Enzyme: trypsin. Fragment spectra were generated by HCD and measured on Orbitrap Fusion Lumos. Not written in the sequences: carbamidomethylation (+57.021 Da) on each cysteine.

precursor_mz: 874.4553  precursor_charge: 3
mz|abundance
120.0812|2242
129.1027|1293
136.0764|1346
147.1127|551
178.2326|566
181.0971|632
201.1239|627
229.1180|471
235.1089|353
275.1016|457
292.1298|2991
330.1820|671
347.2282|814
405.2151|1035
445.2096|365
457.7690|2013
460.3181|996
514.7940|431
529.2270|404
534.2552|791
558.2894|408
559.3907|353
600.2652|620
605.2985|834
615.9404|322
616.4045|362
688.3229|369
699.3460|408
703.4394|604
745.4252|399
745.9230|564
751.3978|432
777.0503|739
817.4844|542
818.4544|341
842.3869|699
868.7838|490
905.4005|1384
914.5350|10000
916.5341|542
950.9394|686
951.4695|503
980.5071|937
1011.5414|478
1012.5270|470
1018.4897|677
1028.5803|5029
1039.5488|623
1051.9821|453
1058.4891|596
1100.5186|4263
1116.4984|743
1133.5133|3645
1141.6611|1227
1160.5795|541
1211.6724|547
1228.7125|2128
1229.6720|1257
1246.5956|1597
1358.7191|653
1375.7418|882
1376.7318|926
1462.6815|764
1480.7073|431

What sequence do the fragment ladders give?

Precursor record: m/z 874.4553 | charge 3+ | neutral mass 2620.344 Da.

From a start of water plus a proton (19.018), the y ions read from the C-terminal end:
y1 147.1127: +128.0949 = K
y3 347.2282: +200.1155 = perhaps L/I + S, or T + V (order unknown)
y4 460.3181: +113.0899 = L/I
y5 559.3907: +99.0726 = V
y6 616.4045: +57.0138 = G
y7 703.4394: +87.0349 = S
y8 817.4844: +114.0450 = N
y9 914.5350: +97.0506 = P
y10 1028.5803: +114.0453 = N
y11 1141.6611: +113.0808 = L/I
y12 1228.7125: +87.0514 = S
Gap between the last y ion and the whole peptide (MH+): 1392.64 = a gap (residues unknown)

b ladder as read from the N-terminus, with a proton (1.007) as the base:
b2 292.1298: +291.1225 = perhaps Q + Y (order unknown)
b3 405.2151: +113.0853 = L/I
b4 534.2552: +129.0401 = E
b5 605.2985: +71.0433 = A
b? 905.4005: +300.1020 = a gap (residues unknown)
b? 1018.4897: +113.0892 = L/I
b? 1133.5133: +115.0236 = D
b? 1246.5956: +113.0823 = L/I
b? 1480.7073: +234.1117 = perhaps A + Y, or F + S, or H + P (order unknown)

Given the precursor mass, the b ion at 1246.5956 and the y ion at 1228.7125 break bonds that are 147.05 apart: F

Putting the steps together: [gap 291.1225]LEA[gap 300.1020]LDLFSLNPNSGVL[gap 200.1155]K. This is not a full sequence. L stands for leucine or isoleucine, which have the same mass.

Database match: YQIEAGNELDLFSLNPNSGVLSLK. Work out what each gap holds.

291.1225 Da is YQ, whose residues add up to 291.122.
300.1020 Da is GNE, whose residues add up to 300.107.
200.1155 Da is SL, whose residues add up to 200.116.
The peptide's calculated mass is 2620.338 Da.

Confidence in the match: 0.99
Peak assignments:
120.0812 immonium F
129.1027 y1-H2O+
136.0764 immonium Y
147.1127 y1+
201.1239 internal SL
229.1180 internal LD
235.1089 internal FS
275.1016 b2-NH3+
292.1298 b2+
347.2282 y3+
405.2151 b3+
457.7690 y9++
460.3181 y4+
514.7940 y10++
534.2552 b4+
559.3907 y5+
605.2985 b5+
616.4045 y6+
703.4394 y7+
817.4844 y8+
868.7838 parent-NH3+++
905.4005 b8+
914.5350 y9+
980.5071 y18++
1011.5414 y10-NH3+
1018.4897 b9+
1028.5803 y10+
1116.4984 b10-NH3+
1133.5133 b10+
1141.6611 y11+
1211.6724 y12-NH3+
1228.7125 y12+
1246.5956 b11+
1358.7191 y13-NH3+
1375.7418 y13+
1462.6815 b13-H2O+
1480.7073 b13+